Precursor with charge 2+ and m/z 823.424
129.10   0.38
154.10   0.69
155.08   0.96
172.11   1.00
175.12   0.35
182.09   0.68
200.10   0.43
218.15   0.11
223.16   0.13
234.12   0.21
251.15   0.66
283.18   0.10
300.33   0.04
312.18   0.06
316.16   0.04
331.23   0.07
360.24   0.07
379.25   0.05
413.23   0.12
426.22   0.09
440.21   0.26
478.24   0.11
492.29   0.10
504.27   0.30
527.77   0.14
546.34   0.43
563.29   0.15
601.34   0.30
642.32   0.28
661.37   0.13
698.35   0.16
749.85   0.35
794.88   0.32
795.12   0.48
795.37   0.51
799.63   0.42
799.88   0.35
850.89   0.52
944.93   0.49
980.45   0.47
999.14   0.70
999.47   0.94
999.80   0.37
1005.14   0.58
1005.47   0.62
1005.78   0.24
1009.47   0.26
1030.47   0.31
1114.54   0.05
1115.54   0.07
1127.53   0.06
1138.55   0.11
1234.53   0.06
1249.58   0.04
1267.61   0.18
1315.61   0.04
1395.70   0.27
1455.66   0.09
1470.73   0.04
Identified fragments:
ion	m/z
y1-H2O	129.10
y2	218.15
a2	223.16
b2	251.15
y3	331.23
b3	379.25
y8-NH3 2+	440.21
y12 2+	698.35
y10	1138.55
y11-H2O	1249.58
y11	1267.61
b11	1315.61
y12	1395.70
Call: LHKEELSEEGYLAK, 0.90
Formula: C73H116N18O25; Explained intensity: 14%; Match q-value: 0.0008; Source protein: DNA (cytosine-5)-methyltransferase 1 (Dnmt1, P13864); Residues whose order the peaks leave open: L1-H2, E5-Y11, A13-K14

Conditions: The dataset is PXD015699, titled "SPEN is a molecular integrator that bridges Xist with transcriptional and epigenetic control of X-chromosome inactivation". The sample was taken from Mus musculus. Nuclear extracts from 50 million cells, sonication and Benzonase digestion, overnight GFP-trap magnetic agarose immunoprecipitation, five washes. Conditions of this sample: material: nuclear extract; extract: GFP-trap immunoprecipitate. Peptides were produced with trypsin as the protease. The peptide ions were fragmented by HCD; the mass spectrometer was Q Exactive HF-X.